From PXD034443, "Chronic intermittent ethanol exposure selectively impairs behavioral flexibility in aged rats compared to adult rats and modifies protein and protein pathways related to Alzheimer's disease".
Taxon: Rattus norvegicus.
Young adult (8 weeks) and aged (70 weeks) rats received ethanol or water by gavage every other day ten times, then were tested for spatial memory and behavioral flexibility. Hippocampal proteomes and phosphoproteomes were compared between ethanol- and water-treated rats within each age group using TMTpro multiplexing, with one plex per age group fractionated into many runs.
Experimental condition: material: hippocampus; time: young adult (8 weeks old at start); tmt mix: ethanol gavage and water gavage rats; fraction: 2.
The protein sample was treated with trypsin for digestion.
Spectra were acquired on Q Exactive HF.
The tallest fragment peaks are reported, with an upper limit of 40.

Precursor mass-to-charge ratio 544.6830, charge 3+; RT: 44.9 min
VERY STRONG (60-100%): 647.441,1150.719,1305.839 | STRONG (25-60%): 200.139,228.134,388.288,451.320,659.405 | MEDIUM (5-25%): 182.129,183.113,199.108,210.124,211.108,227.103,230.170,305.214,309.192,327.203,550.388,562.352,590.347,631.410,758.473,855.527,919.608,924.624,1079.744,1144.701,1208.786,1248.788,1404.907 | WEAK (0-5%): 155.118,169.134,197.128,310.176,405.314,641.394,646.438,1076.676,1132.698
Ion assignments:
- 451.320: y1
- 550.388: y2
- 647.441: y3
- 1079.744: y4
- 1208.786: y5
- 1305.839: y6
- 1404.907: y7
- 228.134: b2
- 327.203: b3
- 210.124: b2-18
- 211.108: b2-17
- 309.192: b3-18
- 310.176: b3-17
- 200.139: a2
- 169.134: int VP-28
- 197.128: int VP
- 199.108: int PE-28
- 227.103: int PE
- 562.352: int EK(+304.21)
- 641.394: int PEK(+304.21)-18
- 659.405: int PEK(+304.21)
- 758.473: int VPEK(+304.21)
- 855.527: int PEK(+304.21)PV
- 305.214: intact tag
Call: QVVPEK(+304.21)PVK(+304.21) (0.99)
Formula: C63[13C]14H132N14[15N]4O19 | Calculated mass: 1631.0267 Da | Precursor mass error: +0.3 ppm | Explained intensity: 72% | Backbone bonds with an ion: 7 of 8 | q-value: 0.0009 | Residues whose order the peaks leave open: Q1-V2